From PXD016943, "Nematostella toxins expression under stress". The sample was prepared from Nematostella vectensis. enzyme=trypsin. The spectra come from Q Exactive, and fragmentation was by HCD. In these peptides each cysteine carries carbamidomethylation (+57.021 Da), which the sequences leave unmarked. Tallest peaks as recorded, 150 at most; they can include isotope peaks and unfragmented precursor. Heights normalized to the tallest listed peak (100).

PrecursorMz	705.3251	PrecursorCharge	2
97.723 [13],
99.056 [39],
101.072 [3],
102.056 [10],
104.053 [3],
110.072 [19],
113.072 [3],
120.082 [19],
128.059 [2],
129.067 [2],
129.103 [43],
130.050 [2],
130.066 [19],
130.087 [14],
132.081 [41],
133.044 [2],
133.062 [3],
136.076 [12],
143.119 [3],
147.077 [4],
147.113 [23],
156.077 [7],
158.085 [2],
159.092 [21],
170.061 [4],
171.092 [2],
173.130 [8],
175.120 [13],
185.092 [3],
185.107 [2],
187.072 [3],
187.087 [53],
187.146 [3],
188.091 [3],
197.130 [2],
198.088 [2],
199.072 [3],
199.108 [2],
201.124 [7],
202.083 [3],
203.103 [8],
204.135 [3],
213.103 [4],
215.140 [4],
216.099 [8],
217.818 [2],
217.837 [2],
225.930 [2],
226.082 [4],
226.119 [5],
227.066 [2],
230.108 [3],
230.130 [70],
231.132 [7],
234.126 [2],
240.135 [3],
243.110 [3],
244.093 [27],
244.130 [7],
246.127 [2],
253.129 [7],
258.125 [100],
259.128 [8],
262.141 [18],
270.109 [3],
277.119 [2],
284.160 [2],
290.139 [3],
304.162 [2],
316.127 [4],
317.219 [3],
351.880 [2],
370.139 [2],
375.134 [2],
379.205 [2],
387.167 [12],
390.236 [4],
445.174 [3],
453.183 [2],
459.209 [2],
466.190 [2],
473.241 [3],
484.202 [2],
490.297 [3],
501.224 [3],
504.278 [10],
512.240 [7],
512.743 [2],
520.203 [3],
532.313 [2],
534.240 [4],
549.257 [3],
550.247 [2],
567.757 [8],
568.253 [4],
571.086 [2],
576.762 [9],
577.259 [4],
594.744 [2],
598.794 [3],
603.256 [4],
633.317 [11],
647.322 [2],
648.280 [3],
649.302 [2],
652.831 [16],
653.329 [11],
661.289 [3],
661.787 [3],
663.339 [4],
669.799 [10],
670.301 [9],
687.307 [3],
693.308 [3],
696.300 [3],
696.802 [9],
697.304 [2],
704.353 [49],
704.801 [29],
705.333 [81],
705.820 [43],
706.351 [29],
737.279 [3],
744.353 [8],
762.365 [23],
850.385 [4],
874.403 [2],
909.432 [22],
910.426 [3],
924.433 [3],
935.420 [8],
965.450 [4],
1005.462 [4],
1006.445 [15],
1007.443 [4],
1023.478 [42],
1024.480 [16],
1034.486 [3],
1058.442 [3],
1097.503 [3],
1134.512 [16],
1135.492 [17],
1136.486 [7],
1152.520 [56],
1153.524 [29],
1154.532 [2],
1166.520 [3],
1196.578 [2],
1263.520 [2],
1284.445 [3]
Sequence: AWENFEENKDK (confidence 99%)
Formula: C62H88N16O22
Precursor error: +6.9 ppm
Explained intensity: 51%
Cleavages seen: 10 of 10
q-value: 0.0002
Protein match: Uncharacterized protein (NEMVEDRAFT_v1g248130, A7SYQ0)
Species: Nematostella vectensis
Measured neutral mass: 1408.636 Da
Order taken from the database: none
Marked peaks: y1 (147.113), y2 (262.141), y3 (390.236), y4 (504.278), y5 (633.317), y6 (762.365), y7 (909.432), y8 (1023.478), y8++ (512.240), y9 (1152.520), y9++ (576.762), y10++ (669.799), b2 (258.125), b3 (387.167), b5 (648.280), b10 (1263.520), y1-H2O (129.103), y1-NH3 (130.087), y2-H2O (244.130), y6-H2O (744.353), y8-H2O (1005.462), y8-NH3 (1006.445), y9-H2O (1134.512), y9-NH3 (1135.492), y9-H2O++ (567.757), y10-NH3++ (661.289), a2 (230.130), prec-NH3++ (696.802), int(EN-CO) (216.099), int(EN-H2O) (226.082), int(EN) (244.093), int(FE) (277.119), int(WE) (316.127), int(ENFE) (520.203), Imm-E (102.056), Imm-F (120.082), Imm-W (159.092), a2 M+1 (231.132), b2 M+1 (259.128), y8++ M+1 (512.743), y9-H2O++ M+1 (568.253), y9++ M+1 (577.259), y10-NH3++ M+1 (661.787), y10++ M+1 (670.301), prec-NH3++ M+1 (697.304), y8-NH3 M+1 (1007.443), y8 M+1 (1024.480), y9-NH3 M+1 (1136.486), y9 M+1 (1153.524), y9 M+2 (1154.532)